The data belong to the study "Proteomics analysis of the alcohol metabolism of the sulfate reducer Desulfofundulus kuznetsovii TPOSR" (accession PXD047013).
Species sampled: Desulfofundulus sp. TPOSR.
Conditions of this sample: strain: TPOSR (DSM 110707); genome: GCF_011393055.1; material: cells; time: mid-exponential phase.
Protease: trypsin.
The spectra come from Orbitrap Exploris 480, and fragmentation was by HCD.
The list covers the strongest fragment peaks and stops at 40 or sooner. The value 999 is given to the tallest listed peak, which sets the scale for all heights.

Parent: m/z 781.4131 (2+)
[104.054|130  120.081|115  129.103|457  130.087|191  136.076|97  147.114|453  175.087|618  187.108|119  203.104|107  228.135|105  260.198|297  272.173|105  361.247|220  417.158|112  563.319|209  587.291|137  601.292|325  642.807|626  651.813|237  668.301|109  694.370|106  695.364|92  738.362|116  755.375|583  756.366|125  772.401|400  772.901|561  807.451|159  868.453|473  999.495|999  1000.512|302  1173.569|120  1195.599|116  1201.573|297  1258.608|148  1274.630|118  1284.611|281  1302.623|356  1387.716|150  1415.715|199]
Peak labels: 147.11 y1, 260.20 y2, 361.25 y3, 563.32 y4, 694.37 y5, 807.45 y6, 755.38 b7, 868.45 b8, 999.50 b9, 1201.57 b10, 601.29 b10^2, 1302.62 b11, 651.81 b11^2, 1415.72 b12, 129.10 y1-18, 130.09 y1-17, 1284.61 b11-18, 642.81 b11-18^2, 1274.63 a11, 1387.72 a12, 772.40 p-18^2, 772.90 p-17^2, 104.05 immonium M
Ranked matches:
  PLRGSEDIMW[+15.9949]TIK (0.80)
  other (0.20)
Measured neutral mass: 1560.812 Da